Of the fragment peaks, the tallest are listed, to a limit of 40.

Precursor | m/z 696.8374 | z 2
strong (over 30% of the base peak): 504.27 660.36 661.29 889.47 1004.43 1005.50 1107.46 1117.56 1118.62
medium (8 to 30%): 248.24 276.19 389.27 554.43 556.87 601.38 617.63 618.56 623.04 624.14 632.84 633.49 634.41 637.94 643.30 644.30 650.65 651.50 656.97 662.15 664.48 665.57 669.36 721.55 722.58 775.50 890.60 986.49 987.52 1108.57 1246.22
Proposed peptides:
  [+57.0215]-AFLDNAAEDLEK, probability 0.40
Measured neutral mass: 1391.660 Da
Ion assignments: 248.24 [a2]; 276.19 [y2 or b2]; 389.27 [b3 or y3]; 504.27 [y4 or b4]; 601.38 [b5-NH3]; 632.84 [y11++]; 633.49 [y5]; 775.50 [y7]; 889.47 [y8]; 890.60 [y8 13C]; 986.49 [b9-H2O or y9-H2O]; 987.52 [b9-NH3 or y9-NH3]; 1004.43 [y9 or b9]; 1117.56 [y10]; 1118.62 [y10 13C]

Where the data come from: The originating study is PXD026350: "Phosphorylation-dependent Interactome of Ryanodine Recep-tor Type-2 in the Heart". Organism of origin: Mus musculus. Conditions of this sample: material: heart ventricle lysate; treatment: anti-RyR2 antibody. The sample was digested using trypsin. For these measurements the instrument was LTQ Orbitrap Discovery and fragmentation was done by CID. Low-resolution MS/MS; allow 0.5 m/z on fragment masses.